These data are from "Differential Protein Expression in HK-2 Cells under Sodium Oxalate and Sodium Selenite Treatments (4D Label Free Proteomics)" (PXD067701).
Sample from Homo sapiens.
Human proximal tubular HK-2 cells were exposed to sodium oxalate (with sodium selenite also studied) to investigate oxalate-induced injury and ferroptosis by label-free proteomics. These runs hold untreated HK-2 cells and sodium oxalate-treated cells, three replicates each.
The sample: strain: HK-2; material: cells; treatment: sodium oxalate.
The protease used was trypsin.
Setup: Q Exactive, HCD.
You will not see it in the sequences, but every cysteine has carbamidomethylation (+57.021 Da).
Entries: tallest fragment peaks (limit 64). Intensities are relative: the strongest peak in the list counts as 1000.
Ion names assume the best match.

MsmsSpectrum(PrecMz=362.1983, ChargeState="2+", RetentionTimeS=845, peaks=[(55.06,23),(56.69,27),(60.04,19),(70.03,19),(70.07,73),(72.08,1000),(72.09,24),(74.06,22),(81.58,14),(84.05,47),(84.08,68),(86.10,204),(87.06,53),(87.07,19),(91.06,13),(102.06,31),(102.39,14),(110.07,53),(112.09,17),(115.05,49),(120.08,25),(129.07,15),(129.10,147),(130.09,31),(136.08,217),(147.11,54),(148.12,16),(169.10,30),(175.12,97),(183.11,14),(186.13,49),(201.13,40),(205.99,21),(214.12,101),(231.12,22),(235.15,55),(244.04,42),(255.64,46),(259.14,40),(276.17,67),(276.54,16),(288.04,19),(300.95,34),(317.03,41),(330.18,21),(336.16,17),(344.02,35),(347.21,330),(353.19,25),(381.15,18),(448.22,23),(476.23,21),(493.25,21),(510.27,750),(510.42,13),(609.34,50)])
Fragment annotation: 175.12 -> y1, 276.17 -> y2, 347.21 -> y3, 510.27 -> y4, 255.64 -> y4²⁺, 609.34 -> y5, 115.05 -> b2, 214.12 -> b3, 259.14 -> y2-NH3, 330.18 -> y3-NH3, 493.25 -> y4-NH3, 87.06 -> a2, 186.13 -> a3, 353.19 -> parent-H2O²⁺, 336.16 -> int(YAT), 72.08 -> immonium V, 74.06 -> immonium T, 112.09 -> immonium R-NH3, 136.08 -> immonium Y
First choice: GGVYATR, probability 95%
Mods: none | Molecular formula: C31H50N10O10 | Calculated monoisotopic mass: 722.3711 Da | Error: +15.1 ppm | Cleavages seen: 5 of 6 | Source protein: Vimentin (VIM, P08670) | Protein's organism: Homo sapiens | Termini: one end was not made by the enzyme | Stretches of unproven order: none